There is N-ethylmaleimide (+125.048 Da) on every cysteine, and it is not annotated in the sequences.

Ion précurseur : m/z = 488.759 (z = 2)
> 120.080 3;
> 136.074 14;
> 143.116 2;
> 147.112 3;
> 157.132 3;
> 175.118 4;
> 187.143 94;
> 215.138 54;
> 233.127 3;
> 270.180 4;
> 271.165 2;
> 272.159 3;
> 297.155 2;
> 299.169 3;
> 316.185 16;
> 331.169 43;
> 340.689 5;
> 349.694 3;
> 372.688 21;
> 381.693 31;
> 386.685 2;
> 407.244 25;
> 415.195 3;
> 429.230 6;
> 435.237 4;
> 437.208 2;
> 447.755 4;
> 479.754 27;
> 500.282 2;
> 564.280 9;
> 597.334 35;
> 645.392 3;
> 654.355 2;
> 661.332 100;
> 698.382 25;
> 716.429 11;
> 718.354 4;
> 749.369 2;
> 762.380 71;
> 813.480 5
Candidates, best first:
  TLTPEM[Oxidation]IR [98%]
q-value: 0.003 | Order not shown by the fragments: T1-L2, M6-I7
Annotation:
> 120.080 3 <?>;
> 136.074 14 <?>;
> 143.116 2 <?>;
> 147.112 3 <?>;
> 157.132 3 <?>;
> 175.118 4 <y1>;
> 187.143 94 <a2>;
> 215.138 54 <b2>;
> 233.127 3 <?>;
> 270.180 4 <?>;
> 271.165 2 <?>;
> 272.159 3 <?>;
> 297.155 2 <?>;
> 299.169 3 <y5-CH4SO++>;
> 316.185 16 <b3>;
> 331.169 43 <y5++>;
> 340.689 5 <?>;
> 349.694 3 <y6-CH4SO++>;
> 372.688 21 <y6-H2O++>;
> 381.693 31 <y6++>;
> 386.685 2 <?>;
> 407.244 25 <?>;
> 415.195 3 <?>;
> 429.230 6 <y7-H2O++>;
> 435.237 4 <y3>;
> 437.208 2 <?>;
> 447.755 4 <?>;
> 479.754 27 <parent-H2O++>;
> 500.282 2 <y4-CH4SO>;
> 564.280 9 <y4>;
> 597.334 35 <y5-CH4SO>;
> 645.392 3 <?>;
> 654.355 2 <?>;
> 661.332 100 <y5>;
> 698.382 25 <y6-CH4SO>;
> 716.429 11 <?>;
> 718.354 4 <?>;
> 749.369 2 <?>;
> 762.380 71 <y6>;
> 813.480 5 <?>

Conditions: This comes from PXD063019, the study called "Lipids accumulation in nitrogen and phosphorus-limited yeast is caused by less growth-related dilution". Species in the dataset: Yarrowia lipolytica and Rhodotorula toruloides. Cryomilled cells lysed in SDS, reduced, NEM-alkylated, methanol-chloroform precipitated, UPS2 spiked, LysC/trypsin digested, medium-pH reverse-phase fractionated into 24 fractions; label-free DDA on nLC-1200 with Orbitrap Fusion Lumos, 90-min gradient. Sample details: strain: IFO0880; material: cells; method: label-free data-dependent acquisition, Orbitrap Fusion Lumos. Digested with trypsin. Fragmentation type: HCD.